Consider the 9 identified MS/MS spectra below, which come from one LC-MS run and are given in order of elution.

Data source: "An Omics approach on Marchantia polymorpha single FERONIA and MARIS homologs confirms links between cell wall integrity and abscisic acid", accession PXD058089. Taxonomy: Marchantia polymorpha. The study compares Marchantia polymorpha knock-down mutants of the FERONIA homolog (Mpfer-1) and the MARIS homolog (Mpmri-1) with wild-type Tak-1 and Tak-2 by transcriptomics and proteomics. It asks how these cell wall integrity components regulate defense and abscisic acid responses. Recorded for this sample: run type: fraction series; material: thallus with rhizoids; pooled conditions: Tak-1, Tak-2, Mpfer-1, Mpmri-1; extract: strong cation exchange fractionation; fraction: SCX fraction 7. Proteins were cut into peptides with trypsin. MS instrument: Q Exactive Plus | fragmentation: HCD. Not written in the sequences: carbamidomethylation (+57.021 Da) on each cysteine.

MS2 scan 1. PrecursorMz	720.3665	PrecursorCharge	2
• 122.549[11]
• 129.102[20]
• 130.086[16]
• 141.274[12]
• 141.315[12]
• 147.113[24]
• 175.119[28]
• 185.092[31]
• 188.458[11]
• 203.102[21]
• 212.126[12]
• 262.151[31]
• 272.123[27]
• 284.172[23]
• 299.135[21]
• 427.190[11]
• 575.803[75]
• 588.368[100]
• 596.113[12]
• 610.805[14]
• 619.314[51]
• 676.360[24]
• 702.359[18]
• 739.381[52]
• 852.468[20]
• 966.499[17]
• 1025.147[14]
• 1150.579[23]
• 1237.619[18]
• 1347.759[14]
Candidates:
* TTSPSNLGNGQVHK (confidence 0.99)
Explained intensity: 59%
Peak assignments: 129.102: y1-H2O | 130.086: y1-NH3 | 147.113: y1 | 185.092: b2-H2O | 203.102: b2 | 272.123: b3-H2O | 284.172: y2 | 299.135: int. PSN | 575.803: y11^2 | 610.805: y12-NH3^2 | 619.314: y12^2 | 739.381: y7 | 852.468: y8 | 966.499: y9 | 1150.579: y11 | 1237.619: y12

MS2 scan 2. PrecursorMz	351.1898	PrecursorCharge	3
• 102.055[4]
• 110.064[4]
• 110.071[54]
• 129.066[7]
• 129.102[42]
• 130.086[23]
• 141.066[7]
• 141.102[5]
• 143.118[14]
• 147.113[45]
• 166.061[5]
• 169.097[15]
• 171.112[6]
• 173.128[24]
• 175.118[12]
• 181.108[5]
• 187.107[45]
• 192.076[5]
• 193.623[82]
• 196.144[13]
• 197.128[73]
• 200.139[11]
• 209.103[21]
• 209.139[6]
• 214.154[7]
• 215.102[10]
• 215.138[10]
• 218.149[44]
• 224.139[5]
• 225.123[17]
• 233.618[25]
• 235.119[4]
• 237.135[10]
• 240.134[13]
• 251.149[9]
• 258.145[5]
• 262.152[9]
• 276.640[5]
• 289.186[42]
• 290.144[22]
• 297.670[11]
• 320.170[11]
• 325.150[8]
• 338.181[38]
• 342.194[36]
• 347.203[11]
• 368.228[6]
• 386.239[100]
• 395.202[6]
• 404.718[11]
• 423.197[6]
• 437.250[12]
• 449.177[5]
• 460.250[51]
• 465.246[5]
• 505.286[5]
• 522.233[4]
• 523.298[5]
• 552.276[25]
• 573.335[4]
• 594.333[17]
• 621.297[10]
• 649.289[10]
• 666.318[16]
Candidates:
* SLHVDNPAAK (confidence 0.99)
Explained intensity: 61%
Peak assignments: 110.071: H immonium | 129.102: y1-H2O | 130.086: y1-NH3 | 141.102: int. PA-CO | 147.113: y1 | 169.097: int. PA | 173.128: a2 | 187.107: int. VD-CO | 193.623: y4^2 | 200.139: y2-H2O | 209.139: int. HV-CO | 215.102: int. VD | 218.149: y2 | 237.135: int. HV | 240.134: int. PAA | 251.149: int. LH | 276.640: b5^2 | 289.186: y3 | 320.170: b3-H2O | 325.150: b6-NH3^2 | 338.181: b3 | 368.228: y4-H2O | 386.239: y4 | 437.250: b4 | 465.246: int. LHVD | 552.276: b5 | 649.289: b6-NH3 | 666.318: b6

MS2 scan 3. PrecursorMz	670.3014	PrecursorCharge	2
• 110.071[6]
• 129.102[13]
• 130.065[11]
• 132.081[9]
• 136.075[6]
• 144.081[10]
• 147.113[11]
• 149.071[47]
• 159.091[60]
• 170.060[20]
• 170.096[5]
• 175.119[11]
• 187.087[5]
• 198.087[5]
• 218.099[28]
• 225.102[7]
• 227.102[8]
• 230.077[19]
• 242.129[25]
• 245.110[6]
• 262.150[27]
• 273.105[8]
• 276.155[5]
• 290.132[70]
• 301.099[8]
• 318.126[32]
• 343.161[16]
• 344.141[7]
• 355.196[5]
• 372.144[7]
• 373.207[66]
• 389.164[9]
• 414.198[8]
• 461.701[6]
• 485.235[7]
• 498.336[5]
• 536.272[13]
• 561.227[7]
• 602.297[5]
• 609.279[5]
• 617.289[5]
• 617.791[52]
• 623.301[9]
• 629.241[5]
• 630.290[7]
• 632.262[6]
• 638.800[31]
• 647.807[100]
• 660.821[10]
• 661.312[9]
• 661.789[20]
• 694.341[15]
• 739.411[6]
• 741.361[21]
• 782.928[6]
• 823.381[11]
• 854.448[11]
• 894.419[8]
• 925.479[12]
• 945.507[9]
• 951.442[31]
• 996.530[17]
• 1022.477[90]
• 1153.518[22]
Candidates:
* WMAGAEASYPEK (confidence 0.99)
Explained intensity: 44%
Peak assignments: 129.102: y1-H2O | 136.075: Y immonium | 147.113: y1 | 159.091: W immonium | 227.102: int. PE | 276.155: y2 | 290.132: a2 | 318.126: b2 | 355.196: y3-H2O | 373.207: y3 | 389.164: b3 | 536.272: y4 | 623.301: y5 | 661.789: precursor-NH3^2 | 694.341: y6 | 823.381: y7 | 894.419: y8 | 951.442: y9 | 1022.477: y10 | 1153.518: y11
Probable second peptide in the scan: NDIAAIAHVGDSR, 2+, precursor 669.84. Ions: 175.119: y1 | 230.077: b2 | 262.150: y2 | 343.161: b3 | 414.198: b4 | 485.235: b5 | 741.361: y7 | 854.448: y8 | 925.479: y9

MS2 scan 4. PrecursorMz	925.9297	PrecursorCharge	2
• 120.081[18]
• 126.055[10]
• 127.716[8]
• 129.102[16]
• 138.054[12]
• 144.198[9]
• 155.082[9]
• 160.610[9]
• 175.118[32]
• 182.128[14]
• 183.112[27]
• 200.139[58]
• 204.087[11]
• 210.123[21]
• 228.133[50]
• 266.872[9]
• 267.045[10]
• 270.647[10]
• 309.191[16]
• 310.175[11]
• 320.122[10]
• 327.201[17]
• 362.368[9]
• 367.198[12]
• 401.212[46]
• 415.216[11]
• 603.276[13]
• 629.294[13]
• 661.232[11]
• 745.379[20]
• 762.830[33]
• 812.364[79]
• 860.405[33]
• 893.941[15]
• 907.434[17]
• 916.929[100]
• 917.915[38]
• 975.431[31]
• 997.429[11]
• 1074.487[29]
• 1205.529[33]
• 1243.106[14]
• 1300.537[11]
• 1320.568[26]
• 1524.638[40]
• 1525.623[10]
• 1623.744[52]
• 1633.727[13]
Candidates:
* QVVGFDMVDDESKPER (confidence 0.99)
Explained intensity: 67%
Peak assignments: 120.081: F immonium | 175.118: y1 | 200.139: a2 | 210.123: b2-H2O | 228.133: b2 | 309.191: b3-H2O | 310.175: b3-NH3 | 320.122: int. GFD | 327.201: b3 | 367.198: b4-NH3 | 401.212: y3 | 603.276: y10^2 | 629.294: b6-NH3 | 745.379: y6 | 762.830: y13^2 | 812.364: y14^2 | 860.405: y7 | 916.929: precursor-H2O^2 | 975.431: y8 | 1074.487: y9 | 1205.529: y10 | 1320.568: y11 | 1524.638: y13

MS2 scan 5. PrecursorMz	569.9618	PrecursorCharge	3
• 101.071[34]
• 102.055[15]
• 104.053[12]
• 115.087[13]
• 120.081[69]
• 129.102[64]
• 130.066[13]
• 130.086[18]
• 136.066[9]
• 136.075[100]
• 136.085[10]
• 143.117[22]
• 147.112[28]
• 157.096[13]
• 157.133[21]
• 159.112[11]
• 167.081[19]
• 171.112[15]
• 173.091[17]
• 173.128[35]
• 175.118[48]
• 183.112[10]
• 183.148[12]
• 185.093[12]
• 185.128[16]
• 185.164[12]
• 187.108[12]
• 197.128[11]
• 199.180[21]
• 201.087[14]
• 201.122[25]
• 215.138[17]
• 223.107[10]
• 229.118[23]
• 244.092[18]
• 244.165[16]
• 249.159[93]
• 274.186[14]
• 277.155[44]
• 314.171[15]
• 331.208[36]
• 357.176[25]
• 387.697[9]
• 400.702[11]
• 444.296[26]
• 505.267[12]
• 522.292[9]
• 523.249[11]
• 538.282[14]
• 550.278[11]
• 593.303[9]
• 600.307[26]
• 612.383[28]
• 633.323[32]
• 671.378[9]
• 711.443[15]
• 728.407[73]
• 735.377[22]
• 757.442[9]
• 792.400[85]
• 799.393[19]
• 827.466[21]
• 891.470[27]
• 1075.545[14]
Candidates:
* YILDQPSVGGSM[Oxidation]IGVR (confidence 0.99)
Explained intensity: 66%
Peak assignments: 101.071: Q immonium | 104.053: M immonium | 129.102: int. VG-CO | 136.075: Y immonium | 143.117: int. IG-CO | 157.096: int. VG | 159.112: int. SV-CO | 167.081: int. PS-H2O | 171.112: int. IG | 175.118: y1 | 185.093: int. PS | 187.108: int. SV | 201.122: int. LD-CO | 229.118: int. LD | 244.092: int. DQ | 249.159: a2 | 274.186: y2 | 277.155: b2 | 331.208: y3 | 357.176: int. LDQ | 387.697: y8-H2O^2 | 444.296: y4 | 505.267: b4 | 538.282: y11^2 | 593.303: y12-H2O^2 | 633.323: b5 | 671.378: y7-CH4SO | 728.407: y8-CH4SO | 735.377: y7 | 792.400: y8 | 799.393: b7-H2O | 827.466: y9-CH4SO | 891.470: y9 | 1075.545: y11

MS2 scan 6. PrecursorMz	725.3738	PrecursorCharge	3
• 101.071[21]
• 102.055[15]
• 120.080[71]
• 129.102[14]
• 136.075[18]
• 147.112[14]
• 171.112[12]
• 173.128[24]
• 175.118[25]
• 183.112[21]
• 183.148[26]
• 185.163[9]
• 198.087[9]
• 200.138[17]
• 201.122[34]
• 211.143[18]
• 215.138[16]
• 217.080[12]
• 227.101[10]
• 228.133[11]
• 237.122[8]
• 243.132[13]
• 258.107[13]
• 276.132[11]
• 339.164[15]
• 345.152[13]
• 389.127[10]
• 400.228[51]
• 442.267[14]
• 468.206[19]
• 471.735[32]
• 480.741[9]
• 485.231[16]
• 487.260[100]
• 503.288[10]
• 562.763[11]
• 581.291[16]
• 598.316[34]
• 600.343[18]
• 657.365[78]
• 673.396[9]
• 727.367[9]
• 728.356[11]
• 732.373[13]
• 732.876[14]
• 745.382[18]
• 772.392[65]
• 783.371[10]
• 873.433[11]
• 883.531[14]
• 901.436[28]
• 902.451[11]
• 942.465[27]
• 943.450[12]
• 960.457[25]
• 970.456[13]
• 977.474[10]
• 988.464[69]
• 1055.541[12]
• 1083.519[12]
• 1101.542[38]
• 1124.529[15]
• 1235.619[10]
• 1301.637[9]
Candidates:
* QVQEIFQSILSEDGISPAGR (confidence 0.99)
Explained intensity: 73%
Peak assignments: 101.071: a1 | 102.055: E immonium | 120.080: F immonium | 171.112: int. GI | 173.128: int. SI-CO | 175.118: y1 | 183.112: int. SI-H2O | 200.138: a2 | 201.122: int. SI | 215.138: int. EI-CO | 217.080: int. SE | 228.133: b2 | 243.132: int. EI | 258.107: int. QE | 276.132: int. FQ | 339.164: b3-NH3 | 389.127: int. SEDG | 400.228: y4 | 468.206: b4-NH3 | 485.231: b4 | 487.260: y5 | 581.291: b5-NH3 | 598.316: b5 | 600.343: y6 | 657.365: y7 | 727.367: b6-H2O | 728.356: b6-NH3 | 745.382: b6 | 772.392: y8 | 873.433: b7 | 901.436: y9 | 942.465: b8-H2O | 943.450: b8-NH3 | 970.456: y10-H2O | 988.464: y10 | 1055.541: b9-H2O | 1101.542: y11

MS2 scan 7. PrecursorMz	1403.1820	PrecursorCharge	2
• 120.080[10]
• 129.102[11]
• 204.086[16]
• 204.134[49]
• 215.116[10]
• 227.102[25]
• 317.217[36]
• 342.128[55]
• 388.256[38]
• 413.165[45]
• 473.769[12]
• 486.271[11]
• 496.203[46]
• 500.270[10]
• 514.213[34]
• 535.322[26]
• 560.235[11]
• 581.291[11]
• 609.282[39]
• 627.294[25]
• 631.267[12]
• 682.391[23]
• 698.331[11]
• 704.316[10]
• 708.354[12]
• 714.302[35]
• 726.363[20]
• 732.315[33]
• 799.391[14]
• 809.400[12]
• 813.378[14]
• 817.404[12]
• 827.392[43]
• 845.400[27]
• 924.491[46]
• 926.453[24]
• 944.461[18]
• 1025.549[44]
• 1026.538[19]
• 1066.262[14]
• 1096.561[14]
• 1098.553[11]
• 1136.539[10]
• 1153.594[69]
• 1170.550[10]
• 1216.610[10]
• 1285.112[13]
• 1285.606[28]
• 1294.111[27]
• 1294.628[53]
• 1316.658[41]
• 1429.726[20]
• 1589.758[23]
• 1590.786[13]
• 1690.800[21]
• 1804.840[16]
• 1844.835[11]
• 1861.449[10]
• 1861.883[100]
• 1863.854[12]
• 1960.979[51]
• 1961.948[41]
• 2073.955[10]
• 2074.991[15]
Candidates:
* FAPEDATIVGNTCLYGATGGQFFALGK (confidence 0.99)
Explained intensity: 71%
Peak assignments: 120.080: F immonium | 129.102: y1-H2O | 204.134: y2 | 227.102: int. PE | 317.217: y3 | 342.128: int. PED | 388.256: y4 | 413.165: int. APED | 514.213: int. PEDAT | 535.322: y5 | 560.235: b5 | 627.294: int. PEDATI | 631.267: b6 | 682.391: y6 | 714.302: b7-H2O | 732.315: b7 | 817.404: a8 | 827.392: b8-H2O | 845.400: b8 | 924.491: y9 | 926.453: b9-H2O | 944.461: b9 | 1025.549: y10 | 1096.561: y11 | 1153.594: y12 | 1285.112: y25-H2O^2 | 1285.606: y25-NH3^2 | 1294.111: y25^2 | 1316.658: y13 | 1429.726: y14 | 1589.758: y15 | 1690.800: y16 | 1804.840: y17 | 1844.835: y18-NH3 | 1861.883: y18 | 1863.854: b18-H2O | 1960.979: y19

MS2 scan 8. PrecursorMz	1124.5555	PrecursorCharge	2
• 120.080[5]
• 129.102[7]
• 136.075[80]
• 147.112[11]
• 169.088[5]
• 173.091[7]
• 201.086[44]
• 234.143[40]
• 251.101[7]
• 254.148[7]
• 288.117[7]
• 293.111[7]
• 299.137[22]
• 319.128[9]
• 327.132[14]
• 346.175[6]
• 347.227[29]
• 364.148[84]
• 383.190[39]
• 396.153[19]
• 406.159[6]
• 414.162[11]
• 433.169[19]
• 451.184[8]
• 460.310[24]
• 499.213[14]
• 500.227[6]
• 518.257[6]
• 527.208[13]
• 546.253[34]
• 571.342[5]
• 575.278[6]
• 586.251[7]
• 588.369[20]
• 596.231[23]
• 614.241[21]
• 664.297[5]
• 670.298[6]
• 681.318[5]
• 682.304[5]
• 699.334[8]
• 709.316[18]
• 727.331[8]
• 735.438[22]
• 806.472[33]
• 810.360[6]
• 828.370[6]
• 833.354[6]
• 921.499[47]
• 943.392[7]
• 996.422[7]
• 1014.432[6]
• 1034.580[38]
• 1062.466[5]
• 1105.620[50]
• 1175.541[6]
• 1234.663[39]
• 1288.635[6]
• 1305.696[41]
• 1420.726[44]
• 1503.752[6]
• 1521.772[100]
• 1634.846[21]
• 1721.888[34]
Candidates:
* AEYYSITDAEALDAFQLLSK (confidence 0.99)
Explained intensity: 85%
Peak assignments: 120.080: F immonium | 129.102: y1-H2O | 136.075: Y immonium | 147.112: y1 | 173.091: a2 | 201.086: b2 | 234.143: y2 | 251.101: int. YS | 288.117: int. TDA | 293.111: int. EY | 299.137: int. YY-CO | 327.132: int. YY | 347.227: y3 | 364.148: b3 | 396.153: int. YYS-H2O | 414.162: int. YYS | 460.310: y4 | 499.213: a4 | 527.208: b4 | 571.342: y5-NH3 | 586.251: a5 | 588.369: y5 | 596.231: b5-H2O | 614.241: b5 | 699.334: a6 | 709.316: b6-H2O | 727.331: b6 | 735.438: y6 | 806.472: y7 | 810.360: b7-H2O | 828.370: b7 | 921.499: y8 | 943.392: b8 | 996.422: b9-H2O | 1014.432: b9 | 1034.580: y9 | 1105.620: y10 | 1234.663: y11 | 1305.696: y12 | 1420.726: y13 | 1503.752: y14-H2O | 1521.772: y14 | 1634.846: y15 | 1721.888: y16

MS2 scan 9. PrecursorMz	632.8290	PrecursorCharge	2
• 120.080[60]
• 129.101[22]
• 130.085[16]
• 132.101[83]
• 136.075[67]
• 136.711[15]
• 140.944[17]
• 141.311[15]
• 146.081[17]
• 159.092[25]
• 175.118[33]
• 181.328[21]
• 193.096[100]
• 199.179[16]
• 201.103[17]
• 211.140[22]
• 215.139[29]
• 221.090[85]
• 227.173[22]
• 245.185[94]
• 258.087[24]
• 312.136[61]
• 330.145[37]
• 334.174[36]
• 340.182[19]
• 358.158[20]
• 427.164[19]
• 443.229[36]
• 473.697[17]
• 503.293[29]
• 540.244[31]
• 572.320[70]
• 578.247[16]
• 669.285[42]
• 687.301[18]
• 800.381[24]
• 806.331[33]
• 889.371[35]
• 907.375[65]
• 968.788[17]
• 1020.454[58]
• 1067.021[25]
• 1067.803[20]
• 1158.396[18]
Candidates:
* GYIEDPMTLLL (confidence 0.99)
Explained intensity: 57%
Peak assignments: 132.101: y1 | 136.075: Y immonium | 193.096: a2 | 215.139: int. TL | 221.090: b2 | 227.173: y2-H2O | 245.185: y2 | 312.136: int. PMT-H2O | 330.145: int. PMT | 334.174: b3 | 358.158: int. IED | 443.229: int. PMTL | 578.247: b5 | 806.331: b7 | 889.371: b8-H2O | 907.375: b8 | 1020.454: b9